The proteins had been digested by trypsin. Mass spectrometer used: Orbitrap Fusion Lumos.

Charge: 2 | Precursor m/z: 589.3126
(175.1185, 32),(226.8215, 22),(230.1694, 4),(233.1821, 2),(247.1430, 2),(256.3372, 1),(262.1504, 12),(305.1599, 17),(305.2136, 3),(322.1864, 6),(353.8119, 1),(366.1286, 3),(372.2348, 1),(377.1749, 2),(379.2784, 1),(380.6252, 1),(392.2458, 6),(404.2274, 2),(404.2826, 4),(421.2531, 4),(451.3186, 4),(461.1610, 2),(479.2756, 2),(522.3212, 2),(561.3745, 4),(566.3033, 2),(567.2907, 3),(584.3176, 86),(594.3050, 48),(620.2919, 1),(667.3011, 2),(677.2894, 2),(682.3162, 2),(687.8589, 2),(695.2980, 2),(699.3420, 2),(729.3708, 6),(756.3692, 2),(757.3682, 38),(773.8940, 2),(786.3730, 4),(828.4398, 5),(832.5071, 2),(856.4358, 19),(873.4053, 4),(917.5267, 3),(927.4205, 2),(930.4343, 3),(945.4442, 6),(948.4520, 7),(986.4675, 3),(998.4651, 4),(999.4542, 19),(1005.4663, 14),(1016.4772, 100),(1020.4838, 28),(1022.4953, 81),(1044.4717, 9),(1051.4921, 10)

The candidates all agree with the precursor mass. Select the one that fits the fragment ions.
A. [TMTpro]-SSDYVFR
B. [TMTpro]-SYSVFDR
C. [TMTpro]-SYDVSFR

A

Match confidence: confident, 99%
Fragment assignments:
- 175.1185: y1 +R
- 322.1864: y2 +F
- 421.2531: y3 +V
- 584.3176: y4 +Y
- 699.3420: y5 +D
- 786.3730: y6 +S
- 392.2458: b1 +[TMTpro]-S
- 479.2756: b2 +S
- 594.3050: b3 +D
- 757.3682: b4 +Y
- 856.4358: b5 +V
- 305.1599: y2-NH3
- 404.2274: y3-NH3
- 567.2907: y4-NH3
- 682.3162: y5-NH3
- 566.3033: a3
- 729.3708: a4
- 828.4398: a5
- 247.1430: int. VF
- 366.1286: int. SDY
- 305.2136: intact tag